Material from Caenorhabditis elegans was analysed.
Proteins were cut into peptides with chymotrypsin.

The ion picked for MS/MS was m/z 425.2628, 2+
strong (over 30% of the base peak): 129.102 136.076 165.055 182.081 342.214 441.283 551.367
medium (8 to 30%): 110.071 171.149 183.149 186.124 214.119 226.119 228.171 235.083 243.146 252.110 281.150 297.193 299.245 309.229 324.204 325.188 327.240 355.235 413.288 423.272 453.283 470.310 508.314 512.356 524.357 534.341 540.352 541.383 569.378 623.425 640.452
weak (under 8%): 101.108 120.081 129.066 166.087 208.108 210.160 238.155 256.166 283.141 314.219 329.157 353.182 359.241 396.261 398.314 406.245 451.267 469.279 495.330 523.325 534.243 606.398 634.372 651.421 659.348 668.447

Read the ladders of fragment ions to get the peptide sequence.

From precursor m/z 425.2628 and charge 2+, the neutral mass comes to 848.511 Da.

For the y series, read from the C-terminus and start from water plus a proton (19.018):
y1 182.081: +163.063 = Y
y2 281.150: +99.069 = V
y4 508.314: +227.164 = maybe K + V; order not shown
Last y ion to MH+: 341.20 = a gap, not read here

b ladder, starting at 1.007 for a proton, read from the N-terminus:
b2 243.146: +242.139 = maybe E + L/I, or K + N; order not shown
b3 342.214: +99.068 = V
b4 470.310: +128.096 = K
b5 569.378: +99.068 = V
b6 668.447: +99.069 = V
How far from the last b ion to MH+ minus water? 163.06 = Y

From these steps alone: {242.139}VKVVY.

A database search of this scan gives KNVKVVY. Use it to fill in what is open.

KN accounts for the 242.139 gap (calc. 242.138).
Its calculated mass is 848.512 Da, and the precursor gives 848.511.

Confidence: 0.99
Identified fragments:
a1: 101.108
Imm-Y: 136.076
y1: 182.081
b2-NH3: 226.119
b2: 243.146
y2: 281.150
a3: 314.219
b3-H2O: 324.204
b3-NH3: 325.188
internal VKV: 327.240
b3: 342.214
internal NVKV: 441.283
b4-NH3: 453.283
b4: 470.310
y4: 508.314
a5: 541.383
b5-H2O: 551.367
b5: 569.378
a6: 640.452
b6-NH3: 651.421
b6: 668.447